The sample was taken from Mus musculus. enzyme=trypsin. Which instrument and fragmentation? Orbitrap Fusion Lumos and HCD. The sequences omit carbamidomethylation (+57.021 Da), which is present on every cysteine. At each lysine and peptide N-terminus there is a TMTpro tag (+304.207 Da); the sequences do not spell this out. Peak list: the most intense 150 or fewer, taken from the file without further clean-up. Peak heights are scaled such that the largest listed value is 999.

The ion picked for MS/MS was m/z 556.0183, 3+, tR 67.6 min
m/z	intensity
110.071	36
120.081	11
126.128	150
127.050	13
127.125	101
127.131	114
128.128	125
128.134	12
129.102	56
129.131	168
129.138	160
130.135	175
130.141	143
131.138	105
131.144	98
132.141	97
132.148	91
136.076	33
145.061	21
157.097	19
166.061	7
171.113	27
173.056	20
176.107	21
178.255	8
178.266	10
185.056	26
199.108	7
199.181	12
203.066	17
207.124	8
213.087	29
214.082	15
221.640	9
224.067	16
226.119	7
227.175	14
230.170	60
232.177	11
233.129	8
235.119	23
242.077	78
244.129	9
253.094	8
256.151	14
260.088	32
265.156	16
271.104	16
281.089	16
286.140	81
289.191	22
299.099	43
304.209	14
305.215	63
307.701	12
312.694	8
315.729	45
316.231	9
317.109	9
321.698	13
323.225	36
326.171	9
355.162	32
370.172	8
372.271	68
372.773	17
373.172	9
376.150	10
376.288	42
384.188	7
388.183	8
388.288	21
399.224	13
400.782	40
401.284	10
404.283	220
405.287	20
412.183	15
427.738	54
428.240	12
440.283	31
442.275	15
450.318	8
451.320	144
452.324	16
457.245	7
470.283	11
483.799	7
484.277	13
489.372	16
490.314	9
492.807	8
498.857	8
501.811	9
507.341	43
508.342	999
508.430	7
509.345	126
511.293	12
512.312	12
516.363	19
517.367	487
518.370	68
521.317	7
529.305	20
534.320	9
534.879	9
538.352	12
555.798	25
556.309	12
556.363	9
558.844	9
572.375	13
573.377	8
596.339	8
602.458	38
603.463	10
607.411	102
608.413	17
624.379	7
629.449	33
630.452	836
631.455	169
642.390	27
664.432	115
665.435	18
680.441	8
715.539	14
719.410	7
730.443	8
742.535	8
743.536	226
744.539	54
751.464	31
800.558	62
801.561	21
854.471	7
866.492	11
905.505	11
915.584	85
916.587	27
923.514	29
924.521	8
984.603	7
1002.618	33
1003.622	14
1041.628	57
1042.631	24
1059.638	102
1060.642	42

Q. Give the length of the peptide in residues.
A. Peptide length = 11 residues.

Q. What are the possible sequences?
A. VIILGDSGVGK
Chance of being right: 0.99

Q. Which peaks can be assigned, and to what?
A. y2 508.342 | b3 630.452 | b2 517.367 | b4 743.536 | b1 404.283 | tag reporter 130.135 | b3 13C 631.455 | tag reporter 129.131 | tag reporter 129.138 | tag reporter 126.128 | y1 451.320 | tag reporter 130.141 | y2 13C 509.345 | tag reporter 128.128 | y4 664.432 | tag reporter 127.131 | tag reporter 131.138 | y3 607.411 | b8 1059.638 | tag reporter 127.125 | tag reporter 131.144 | tag reporter 132.141 | tag reporter 132.148 | b6 915.584 | internal-LGD 286.140 | internal-GDS-H2O 242.077 | b2 13C 518.370 | intact tag 305.215 | b5 800.558 | b8-H2O 1041.628 | internal-GV-CO 129.102 | b4 13C 744.539 | b8 13C 1060.642 | a1 376.288 | a3 602.458 | b7 1002.618 | internal-GDS 260.088 | y5 751.464 | y7 923.514 | b6 13C 916.587 | internal-LG 171.113 | internal-DS-H2O 185.056 | b8-H2O 13C 1042.631 | b5 13C 801.561 | internal-SG 145.061 | internal-GD 173.056 | b1 13C 405.287 | internal-GV 157.097 | y4 13C 665.435 | y3 13C 608.413 | internal-DS 203.066 | y1 13C 452.324 | a2 489.372 | internal-II 227.175 | y3++ 304.209 | b7 13C 1003.622 | a4 715.539 | internal-ILGD 399.224 | internal-SG-H2O 127.050 | internal-II-CO 199.181 | tag reporter 128.134 | y7-H2O 905.505 | y6 866.492 | a3 13C 603.463 | internal-GDSG 317.109 | internal-LGDS 373.172 | internal-SGV 244.129 | y7 13C 924.521 | b7-H2O 984.603 | internal-SGV-H2O 226.119

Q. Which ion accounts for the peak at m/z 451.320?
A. That's y1 at m/z 451.320, in other words the last residue (K), charge 1+.